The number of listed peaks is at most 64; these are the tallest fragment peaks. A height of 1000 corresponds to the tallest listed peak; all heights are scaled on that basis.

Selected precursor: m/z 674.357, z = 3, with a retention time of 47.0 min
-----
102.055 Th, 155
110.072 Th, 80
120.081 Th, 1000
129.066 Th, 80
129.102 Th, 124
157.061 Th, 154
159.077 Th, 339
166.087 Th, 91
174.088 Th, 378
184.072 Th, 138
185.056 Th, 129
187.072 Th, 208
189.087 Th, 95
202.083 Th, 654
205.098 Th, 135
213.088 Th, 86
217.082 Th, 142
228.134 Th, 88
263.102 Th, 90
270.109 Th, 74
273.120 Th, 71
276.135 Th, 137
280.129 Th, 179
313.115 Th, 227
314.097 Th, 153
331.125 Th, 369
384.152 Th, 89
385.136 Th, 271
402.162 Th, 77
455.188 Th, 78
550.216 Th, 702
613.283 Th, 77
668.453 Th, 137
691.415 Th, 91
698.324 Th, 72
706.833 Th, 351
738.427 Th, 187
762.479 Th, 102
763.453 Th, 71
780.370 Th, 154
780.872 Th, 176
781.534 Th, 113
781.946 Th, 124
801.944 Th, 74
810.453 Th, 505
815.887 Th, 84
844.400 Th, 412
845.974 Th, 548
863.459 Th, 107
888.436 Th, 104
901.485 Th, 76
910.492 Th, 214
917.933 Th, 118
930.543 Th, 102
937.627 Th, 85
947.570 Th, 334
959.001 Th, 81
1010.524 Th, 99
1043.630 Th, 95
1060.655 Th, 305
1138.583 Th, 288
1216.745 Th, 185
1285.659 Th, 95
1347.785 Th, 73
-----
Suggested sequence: NSEAGSGAMGVLGKAKGLLNF
Confidence: near certain, 99%
Also possible: none
Modified residues: none; Monoisotopic mass: 2020.0412 Da; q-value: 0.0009
Marked peaks: y1 at 166.087 | y2 at 280.129 | y6 at 691.415 | y9 at 947.570 | y10 at 1060.655 | y12 at 1216.745 | y13 at 1347.785 | y15++ at 738.427 | y16++ at 781.946 | y17++ at 810.453 | y18++ at 845.974 | y19++ at 910.492 | b2 at 202.083 | b3 at 331.125 | b4 at 402.162 | y2-NH3 at 263.102 | y9-NH3 at 930.543 | y10-NH3 at 1043.630 | y17-NH3++ at 801.944 | y19-H2O++ at 901.485 | b2-H2O at 184.072 | b2-NH3 at 185.056 | b3-H2O at 313.115 | b3-NH3 at 314.097 | b4-H2O at 384.152 | b4-NH3 at 385.136 | a2 at 174.088 | internal-AG at 129.066 | internal-SE-CO at 189.087 | internal-SE at 217.082 | internal-LN at 228.134 | internal-AGSG at 273.120 | E immonium at 102.055 | F immonium at 120.081

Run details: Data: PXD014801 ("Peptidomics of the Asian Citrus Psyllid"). Source organism: Diaphorina citri. Take into account that no protease digestion was applied to these peptides. MS/MS acquired on Orbitrap Fusion Lumos.